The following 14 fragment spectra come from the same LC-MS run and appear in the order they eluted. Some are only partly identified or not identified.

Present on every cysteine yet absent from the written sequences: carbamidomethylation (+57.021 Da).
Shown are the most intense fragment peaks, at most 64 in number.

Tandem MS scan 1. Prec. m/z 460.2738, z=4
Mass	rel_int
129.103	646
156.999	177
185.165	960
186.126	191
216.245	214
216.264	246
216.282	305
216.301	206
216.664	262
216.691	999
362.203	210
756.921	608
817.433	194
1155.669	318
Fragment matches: 362.203 = y4, 817.433 = y9, 1155.669 = y12 +PLK, 756.921 = y16^2, 129.103 = y1-18, 185.165 = a2
Putative peptide: IVIN(deam)GGKPLKGEVAVSGAK
Confidence in the match: uncertain, 60%
Other contenders: another sequence or form (uncertain, 40%)

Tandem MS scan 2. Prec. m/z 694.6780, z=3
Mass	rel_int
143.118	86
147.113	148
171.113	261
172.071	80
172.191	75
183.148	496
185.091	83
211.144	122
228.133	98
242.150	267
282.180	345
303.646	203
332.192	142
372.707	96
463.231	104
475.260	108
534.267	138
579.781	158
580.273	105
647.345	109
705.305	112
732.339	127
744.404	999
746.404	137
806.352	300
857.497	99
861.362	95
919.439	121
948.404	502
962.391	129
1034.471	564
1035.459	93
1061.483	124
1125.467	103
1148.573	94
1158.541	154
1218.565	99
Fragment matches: 147.113 = y1 +K, 332.192 = y3 +AN, 463.231 = y4 +M, 534.267 = y5 +A, 647.345 = y6 +L, 744.404 = y7 +P, 372.707 = y7^2, 857.497 = y8 +I, 172.071 = b2 +NG, 962.391 = b9, 1125.467 = b10 +Y, 282.180 = int PLA
Putative peptide: NGNMTSKDNYVIPLAMANK with an M+1 precursor
Confidence in the match: secure, 99%

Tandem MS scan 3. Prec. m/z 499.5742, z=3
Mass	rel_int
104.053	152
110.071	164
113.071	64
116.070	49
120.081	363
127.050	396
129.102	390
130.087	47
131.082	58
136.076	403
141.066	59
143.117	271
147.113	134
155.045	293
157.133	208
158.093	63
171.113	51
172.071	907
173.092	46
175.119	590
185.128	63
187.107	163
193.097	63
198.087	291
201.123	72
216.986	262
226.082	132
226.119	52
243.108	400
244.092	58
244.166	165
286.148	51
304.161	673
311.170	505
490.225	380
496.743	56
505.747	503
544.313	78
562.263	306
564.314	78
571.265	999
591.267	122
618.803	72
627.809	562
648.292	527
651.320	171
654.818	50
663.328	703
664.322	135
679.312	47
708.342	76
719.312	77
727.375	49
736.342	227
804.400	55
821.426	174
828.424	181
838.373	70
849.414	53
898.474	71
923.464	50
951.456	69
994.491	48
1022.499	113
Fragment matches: no ion series assigned
Putative peptide: unknown

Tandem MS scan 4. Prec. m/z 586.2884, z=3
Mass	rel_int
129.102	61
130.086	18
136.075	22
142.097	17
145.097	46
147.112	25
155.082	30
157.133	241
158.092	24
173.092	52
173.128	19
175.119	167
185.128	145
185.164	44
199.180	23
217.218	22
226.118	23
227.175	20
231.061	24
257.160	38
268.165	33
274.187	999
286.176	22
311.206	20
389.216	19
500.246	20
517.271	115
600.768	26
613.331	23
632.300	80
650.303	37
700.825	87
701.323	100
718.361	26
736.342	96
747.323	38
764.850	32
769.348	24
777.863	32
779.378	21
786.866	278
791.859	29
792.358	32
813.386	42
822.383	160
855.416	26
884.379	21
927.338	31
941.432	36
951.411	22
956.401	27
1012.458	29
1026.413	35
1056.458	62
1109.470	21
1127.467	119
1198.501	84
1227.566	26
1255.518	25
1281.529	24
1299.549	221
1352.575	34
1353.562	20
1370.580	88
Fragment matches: no ion series assigned
Putative peptide: no reliable match

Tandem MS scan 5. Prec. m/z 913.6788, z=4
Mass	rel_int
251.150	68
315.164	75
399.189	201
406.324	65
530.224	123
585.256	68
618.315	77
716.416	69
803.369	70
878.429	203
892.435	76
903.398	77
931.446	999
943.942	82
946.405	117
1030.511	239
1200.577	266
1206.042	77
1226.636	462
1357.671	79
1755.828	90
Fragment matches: 931.446 = y9, 1030.511 = y10 +V, 1226.636 = y12 +PV, 1357.671 = y13 +M, 1755.828 = y17, 878.429 = y17^2, 943.942 = y18^2 +M, 946.405 = b9-18, 399.189 = int PVSD, 530.224 = int PVSDM
Putative peptide: MSGPNNYVTVGATSATN(deam)VMPVSDMPVVPGKDNTDGK
Confidence in the match: outside chance, 30%
Other contenders: MSGPNNYVTVGATSATNVMPVSDMPVVPGKDNTDGK with an M+1 precursor (outside chance, 10%); MSGPN(deam)NYVTVGATSATNVMPVSDMPVVPGKDNTDGK (outside chance, 10%); MSGPNN(deam)YVTVGATSATNVMPVSDMPVVPGKDNTDGK (outside chance, 10%); another sequence or form (uncertain, 40%)
Either deamidation, or the instrument picked a heavier isotope.

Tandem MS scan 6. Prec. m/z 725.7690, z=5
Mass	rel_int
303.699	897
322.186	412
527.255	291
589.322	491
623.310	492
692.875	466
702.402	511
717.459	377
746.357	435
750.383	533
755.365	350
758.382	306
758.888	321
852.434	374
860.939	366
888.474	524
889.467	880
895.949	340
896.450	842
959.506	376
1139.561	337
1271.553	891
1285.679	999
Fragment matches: 1285.679 = y11, 692.875 = y12^2 +V, 852.434 = y15^2 +STM, 895.949 = y16^2 +S, 623.310 = b11^2, 755.365 = b13^2 +YT, 746.357 = b13-18^2, 896.450 = y16^2+i
Putative peptide: GDKKTPEVDQFYTPLLSSTMVSDELERPNVVK with an M+2 precursor
Confidence in the match: uncertain, 60%
Other contenders: another sequence or form (uncertain, 40%)

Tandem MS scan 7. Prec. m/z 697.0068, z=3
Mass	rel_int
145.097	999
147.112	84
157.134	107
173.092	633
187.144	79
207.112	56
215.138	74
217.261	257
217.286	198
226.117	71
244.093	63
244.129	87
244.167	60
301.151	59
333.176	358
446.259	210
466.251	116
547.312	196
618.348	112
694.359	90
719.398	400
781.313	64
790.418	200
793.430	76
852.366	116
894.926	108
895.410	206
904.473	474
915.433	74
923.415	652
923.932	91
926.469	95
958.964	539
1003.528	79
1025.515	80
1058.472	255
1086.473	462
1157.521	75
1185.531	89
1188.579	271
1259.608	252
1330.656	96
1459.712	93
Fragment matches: 147.112 = y1 +K, 333.176 = y3 +GE, 446.259 = y4 +I, 547.312 = y5 +T, 618.348 = y6 +A, 719.398 = y7 +T, 790.418 = y8 +A, 904.473 = y9 +N, 1003.528 = y10 +V, 1459.712 = y14, 894.926 = y17^2 +DTL, 958.964 = y19^2 +AG, 173.092 = b2 +TA, 244.129 = b3 +A, 301.151 = b4 +G, 852.366 = b9, 923.415 = b10 +A, 1086.473 = b11 +Y, 1185.531 = b12 +V, 226.117 = b3-18, 145.097 = a2, 895.410 = a10, 1058.472 = a11, 187.144 = int TL-28, 215.138 = int TL, 244.093 = int AGD
Putative peptide: TAAGDTLEAAYVNATATIGEK, carrying a sodium ion in place of a proton (+21.982 Da) at an undetermined site
Confidence in the match: probable, 90%

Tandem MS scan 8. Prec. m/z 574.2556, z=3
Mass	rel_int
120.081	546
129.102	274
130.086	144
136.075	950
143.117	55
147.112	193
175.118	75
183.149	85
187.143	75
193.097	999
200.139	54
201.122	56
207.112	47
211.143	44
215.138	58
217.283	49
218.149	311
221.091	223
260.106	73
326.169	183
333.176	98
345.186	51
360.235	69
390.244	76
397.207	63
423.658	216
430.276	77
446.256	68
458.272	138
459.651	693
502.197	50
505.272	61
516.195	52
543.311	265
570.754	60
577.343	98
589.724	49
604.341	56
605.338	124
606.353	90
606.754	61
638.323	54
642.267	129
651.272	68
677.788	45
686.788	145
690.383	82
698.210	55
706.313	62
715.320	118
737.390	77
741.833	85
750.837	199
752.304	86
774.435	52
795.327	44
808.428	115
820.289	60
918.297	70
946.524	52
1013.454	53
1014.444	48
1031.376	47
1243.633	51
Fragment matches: 147.112 = y1 +K, 218.149 = y2 +A, 333.176 = y3 +D, 446.256 = y4 +L, 543.311 = y5 +P, 690.383 = y6 +F, 1013.454 = y9 +GD(ca)I, 715.320 = y13^2, 750.837 = y14^2 +A, 221.091 = b2 +GY, 918.297 = b9, 1031.376 = b10 +I, 129.102 = y1-18, 130.086 = y1-17, 200.139 = y2-18, 201.122 = y2-17, 706.313 = y13-18^2, 741.833 = y14-18^2, 193.097 = a2, 183.149 = int PL-28, 211.143 = int PL, 260.106 = int AGM, 326.169 = int PLD, 397.207 = int PLDA, 120.081 = imm. F, 136.075 = imm. Y
Putative peptide: GYAGMVEGDIFPLDAK with a calcium ion in place of two protons (+37.947 Da) (unlocalised)
Confidence in the match: probable, 90%

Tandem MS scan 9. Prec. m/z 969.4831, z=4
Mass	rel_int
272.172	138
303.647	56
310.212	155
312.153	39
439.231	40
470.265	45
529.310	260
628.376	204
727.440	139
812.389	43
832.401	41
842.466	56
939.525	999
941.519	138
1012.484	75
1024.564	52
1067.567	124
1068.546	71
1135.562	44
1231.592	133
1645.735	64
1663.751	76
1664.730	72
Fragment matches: 272.172 = y2 +PR, 529.310 = y5 +GSL, 628.376 = y6 +V, 727.440 = y7 +V, 842.466 = y8 +D, 939.525 = y9 +P, 470.265 = y9^2, 1067.567 = y10 +Q, 812.389 = b7, 1231.592 = b11, 1663.751 = b15, 1645.735 = b15-18, 1135.562 = b21-17^2, 310.212 = int PVI, 312.153 = int PDV
Putative peptide: FDIDAIHQAGYTTETPVIVTNQNDYQPDVVGSLPR with an M+1 precursor
Confidence in the match: favoured, 80%
Other contenders: another sequence or form (outside chance, 20%)

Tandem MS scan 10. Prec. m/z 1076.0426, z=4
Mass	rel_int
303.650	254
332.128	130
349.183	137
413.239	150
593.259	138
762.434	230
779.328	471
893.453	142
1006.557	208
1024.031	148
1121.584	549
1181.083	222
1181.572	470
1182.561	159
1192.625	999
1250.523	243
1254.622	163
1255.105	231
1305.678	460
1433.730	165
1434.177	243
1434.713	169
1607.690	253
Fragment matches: 762.434 = y7, 1006.557 = y9 +LM, 1121.584 = y10 +D, 1192.625 = y11 +A, 1181.083 = b22^2, 1254.622 = b23^2 +F, 413.239 = int IADL
Putative peptide: VAYENTHFALENGFRPVVGTTGFTQEQIADLMTLSADKK with an M+2 precursor
Confidence in the match: outside chance, 35%
Other contenders: VAYENTHFALEN(deam)GFRPVVGTTGFTQEQIADLMTLSADKK with an M+1 precursor (outside chance, 20%); another sequence or form (uncertain, 45%)
Either deamidation, or the instrument picked a heavier isotope.

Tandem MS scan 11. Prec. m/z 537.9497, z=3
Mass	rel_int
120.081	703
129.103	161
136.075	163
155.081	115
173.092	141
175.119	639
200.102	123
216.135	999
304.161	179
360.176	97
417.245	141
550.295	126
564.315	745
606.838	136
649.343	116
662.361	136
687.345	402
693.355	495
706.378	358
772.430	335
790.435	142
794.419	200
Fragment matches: no ion series assigned
Putative peptide: unknown

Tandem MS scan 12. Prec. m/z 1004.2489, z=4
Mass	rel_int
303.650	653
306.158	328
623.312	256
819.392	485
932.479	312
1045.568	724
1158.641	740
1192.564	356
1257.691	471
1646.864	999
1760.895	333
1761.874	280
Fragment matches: 819.392 = y7, 932.479 = y8 +L, 1045.568 = y9 +I, 1158.641 = y10 +L, 1646.864 = y14, 1760.895 = y15 +N, 306.158 = a2
Putative peptide: WFQGTSHAIYQNIDYIDSINPEYVLILSGDHIYK with an M+1 precursor
Confidence in the match: uncertain, 45%
Other contenders: WFQGTSHAIYQNIDYIDSIN(deam)PEYVLILSGDHIYK (outside chance, 5%); WFQGTSHAIYQN(deam)IDYIDSINPEYVLILSGDHIYK (outside chance, 5%); another sequence or form (uncertain, 45%)
Either deamidation, or the instrument picked a heavier isotope.

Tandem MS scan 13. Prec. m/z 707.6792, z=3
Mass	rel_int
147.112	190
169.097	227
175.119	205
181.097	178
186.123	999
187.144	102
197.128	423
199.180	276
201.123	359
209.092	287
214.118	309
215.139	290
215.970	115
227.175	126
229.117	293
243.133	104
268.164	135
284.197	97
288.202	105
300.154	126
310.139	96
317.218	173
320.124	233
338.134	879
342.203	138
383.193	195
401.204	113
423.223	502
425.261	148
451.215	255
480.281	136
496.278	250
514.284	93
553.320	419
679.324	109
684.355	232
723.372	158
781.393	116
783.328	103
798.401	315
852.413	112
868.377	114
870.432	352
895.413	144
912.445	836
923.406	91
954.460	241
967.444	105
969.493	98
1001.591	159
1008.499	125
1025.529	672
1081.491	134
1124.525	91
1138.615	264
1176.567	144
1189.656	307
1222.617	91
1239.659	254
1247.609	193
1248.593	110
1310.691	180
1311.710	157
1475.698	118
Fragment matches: 147.112 = y1 +K, 317.218 = y3 +GI, 480.281 = y4 +Y, 723.372 = y6 +NE, 870.432 = y7 +F, 969.493 = y8 +V, 1475.698 = y13, 852.413 = y15^2 +DI, 954.460 = y17^2 +GF, 214.118 = b2 +NV, 783.328 = b7, 967.444 = b9 +LA, 1081.491 = b10 +N, 186.123 = a2, 320.124 = int GFD
Putative peptide: NVGFDIDLANAVFNEYGIK, carrying a sodium ion in place of a proton (+21.982 Da) at an undetermined site
Confidence in the match: probable, 90%

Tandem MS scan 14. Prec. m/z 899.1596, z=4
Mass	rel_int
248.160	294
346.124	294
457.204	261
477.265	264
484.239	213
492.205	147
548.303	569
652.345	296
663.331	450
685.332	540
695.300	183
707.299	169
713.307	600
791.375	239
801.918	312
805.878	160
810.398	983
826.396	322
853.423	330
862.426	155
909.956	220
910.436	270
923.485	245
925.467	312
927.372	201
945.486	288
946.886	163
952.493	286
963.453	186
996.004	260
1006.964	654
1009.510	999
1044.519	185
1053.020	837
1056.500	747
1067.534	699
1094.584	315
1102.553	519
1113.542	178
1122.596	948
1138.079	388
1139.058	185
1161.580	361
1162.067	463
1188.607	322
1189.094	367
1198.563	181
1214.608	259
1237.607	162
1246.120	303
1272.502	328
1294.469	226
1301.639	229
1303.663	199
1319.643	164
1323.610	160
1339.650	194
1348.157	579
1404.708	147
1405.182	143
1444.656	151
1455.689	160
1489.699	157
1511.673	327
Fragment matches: no ion series assigned
Putative peptide: not identified

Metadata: Species of origin: Streptococcus mutans serotype C. Proteins were subjected to digestion with trypsin. The mass spectrometer was Q Exactive HF.